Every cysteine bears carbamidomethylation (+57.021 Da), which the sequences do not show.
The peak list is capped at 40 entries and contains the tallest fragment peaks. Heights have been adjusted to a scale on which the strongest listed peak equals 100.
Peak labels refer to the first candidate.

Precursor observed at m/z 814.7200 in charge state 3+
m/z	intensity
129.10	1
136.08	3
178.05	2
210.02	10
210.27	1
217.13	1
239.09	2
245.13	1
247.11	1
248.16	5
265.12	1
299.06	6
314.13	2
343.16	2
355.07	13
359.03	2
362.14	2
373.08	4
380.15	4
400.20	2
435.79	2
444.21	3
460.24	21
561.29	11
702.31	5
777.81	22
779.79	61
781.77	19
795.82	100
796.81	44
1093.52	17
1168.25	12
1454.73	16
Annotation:
- y2 +TK, 248.16
- y4 +PD, 460.24
- y5 +T, 561.29
- y10, 1093.52
- b2 +YT, 265.12
- b3 +D, 380.15
- y1-H2O, 129.10
- y8-H2O²⁺, 444.21
- b2-H2O, 247.11
- b3-H2O, 362.14
- imm. Y, 136.08
Possible peptides:
#1 YTDVAGVDAVNPFTSCALTPDTK [90%]
Formula: C106H164N26O38S
Precursor mass error: -1.6 ppm
Explained intensity: 18%
Bonds covered: 6 of 22
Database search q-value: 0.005
Measured neutral mass: 2441.138 Da
Residues the ladder does not order: Y1-T2, V4-F13, T14-L18, P20-D21, T22-K23

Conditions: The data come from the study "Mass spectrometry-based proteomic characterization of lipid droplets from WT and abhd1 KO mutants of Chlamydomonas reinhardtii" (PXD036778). Sample: Chlamydomonas reinhardtii. The peptides result from digestion with trypsin. Acquired on Q Exactive HF.